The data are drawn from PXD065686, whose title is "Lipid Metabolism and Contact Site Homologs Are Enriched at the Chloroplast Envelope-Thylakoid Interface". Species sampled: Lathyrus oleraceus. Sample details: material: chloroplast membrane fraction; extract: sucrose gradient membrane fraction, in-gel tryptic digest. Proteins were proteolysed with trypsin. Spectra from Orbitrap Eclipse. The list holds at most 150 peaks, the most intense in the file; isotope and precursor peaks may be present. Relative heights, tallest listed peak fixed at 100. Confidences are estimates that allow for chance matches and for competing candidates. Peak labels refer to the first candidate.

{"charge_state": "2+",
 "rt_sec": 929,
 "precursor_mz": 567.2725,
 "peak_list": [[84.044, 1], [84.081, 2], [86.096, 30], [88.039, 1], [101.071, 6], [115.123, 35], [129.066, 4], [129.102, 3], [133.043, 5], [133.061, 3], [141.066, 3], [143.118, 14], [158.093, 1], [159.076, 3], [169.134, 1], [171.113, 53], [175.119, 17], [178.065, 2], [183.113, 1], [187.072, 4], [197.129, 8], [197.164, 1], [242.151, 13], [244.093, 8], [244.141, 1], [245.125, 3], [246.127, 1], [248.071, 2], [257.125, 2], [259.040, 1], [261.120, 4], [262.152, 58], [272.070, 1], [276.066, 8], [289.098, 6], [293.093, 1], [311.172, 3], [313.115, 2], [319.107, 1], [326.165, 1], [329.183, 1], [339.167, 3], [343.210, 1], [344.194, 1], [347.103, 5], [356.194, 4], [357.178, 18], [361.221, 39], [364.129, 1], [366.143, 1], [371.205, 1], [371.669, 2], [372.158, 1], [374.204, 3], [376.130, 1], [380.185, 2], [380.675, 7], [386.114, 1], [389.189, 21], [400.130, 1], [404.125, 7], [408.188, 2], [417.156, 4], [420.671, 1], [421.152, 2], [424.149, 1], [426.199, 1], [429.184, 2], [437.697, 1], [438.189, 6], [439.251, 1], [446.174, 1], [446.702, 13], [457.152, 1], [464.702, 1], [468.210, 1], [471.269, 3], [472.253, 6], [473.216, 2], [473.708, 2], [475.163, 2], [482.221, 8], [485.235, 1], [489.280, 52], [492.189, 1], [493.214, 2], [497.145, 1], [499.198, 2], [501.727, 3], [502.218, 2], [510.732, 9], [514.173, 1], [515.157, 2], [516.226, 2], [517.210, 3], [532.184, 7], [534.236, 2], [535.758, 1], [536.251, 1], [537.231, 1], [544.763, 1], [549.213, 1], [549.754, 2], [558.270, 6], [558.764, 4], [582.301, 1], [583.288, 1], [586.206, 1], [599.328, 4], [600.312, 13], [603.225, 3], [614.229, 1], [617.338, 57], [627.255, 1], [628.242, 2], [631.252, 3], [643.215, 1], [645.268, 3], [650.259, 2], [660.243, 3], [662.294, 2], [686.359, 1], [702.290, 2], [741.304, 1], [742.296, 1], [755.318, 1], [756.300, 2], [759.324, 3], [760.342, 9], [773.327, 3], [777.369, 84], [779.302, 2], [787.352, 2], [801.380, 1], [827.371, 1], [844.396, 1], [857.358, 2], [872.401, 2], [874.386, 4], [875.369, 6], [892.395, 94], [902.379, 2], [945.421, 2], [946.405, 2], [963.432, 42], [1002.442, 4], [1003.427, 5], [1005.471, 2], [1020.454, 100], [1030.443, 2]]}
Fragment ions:
mz,ion
175.119,y1+ +R
262.152,y2+ +S
361.221,y3+ +V
489.280,y4+ +Q
617.338,y5+ +Q
777.369,y6+ +C[Carbamidomethyl]
389.189,y6++
892.395,y7+ +D
446.702,y7++
963.432,y8+ +A
482.221,y8++
1020.454,y9+ +G
510.732,y9++
171.113,b2+ +LG
242.151,b3+ +A
357.178,b4+ +D
517.210,b5+ +C[Carbamidomethyl]
645.268,b6+ +Q
773.327,b7+ +Q
872.401,b8+ +V
158.093,y1-NH3+
244.141,y2-H2O+
245.125,y2-NH3+
343.210,y3-H2O+
344.194,y3-NH3+
471.269,y4-H2O+
472.253,y4-NH3+
599.328,y5-H2O+
600.312,y5-NH3+
760.342,y6-NH3+
380.185,y6-H2O++
380.675,y6-NH3++
874.386,y7-H2O+
875.369,y7-NH3+
437.697,y7-H2O++
438.189,y7-NH3++
945.421,y8-H2O+
946.405,y8-NH3+
473.216,y8-H2O++
473.708,y8-NH3++
1002.442,y9-H2O+
1003.427,y9-NH3+
501.727,y9-H2O++
502.218,y9-NH3++
339.167,b4-H2O+
499.198,b5-H2O+
627.255,b6-H2O+
628.242,b6-NH3+
755.318,b7-H2O+
756.300,b7-NH3+
143.118,a2+
329.183,a4+
844.396,a8+
558.270,parent-H2O++
558.764,parent-NH3++
129.066,int. GA
159.076,int. AD-CO
187.072,int. AD
244.093,int. GAD
248.071,int. DC[Carbamidomethyl]-CO
257.125,int. QQ
276.066,int. DC[Carbamidomethyl]
289.098,int. C[Carbamidomethyl]Q
347.103,int. ADC[Carbamidomethyl]
356.194,int. QQV
404.125,int. DC[Carbamidomethyl]Q
417.156,int. C[Carbamidomethyl]QQ
475.163,int. ADC[Carbamidomethyl]Q
516.226,int. C[Carbamidomethyl]QQV
532.184,int. DC[Carbamidomethyl]QQ
84.044,immonium Q-NH3
86.096,immonium L/I
88.039,immonium D
101.071,immonium Q
133.043,immonium C(cam)
246.127,y2-NH3+ iso1
Plausible peptides:
- LGADC[Carbamidomethyl]QQVSR - firm
Modifications: carbamidomethylation on C5
Elemental formula: C44H76N16O17S
Intensity explained: 86%
Protein match: ABC transporter B member 26 (KIW84_023056, A0A9D4YHW5)
Residues: 284-293
Species: Pisum sativum
Observed mass: 1132.530 Da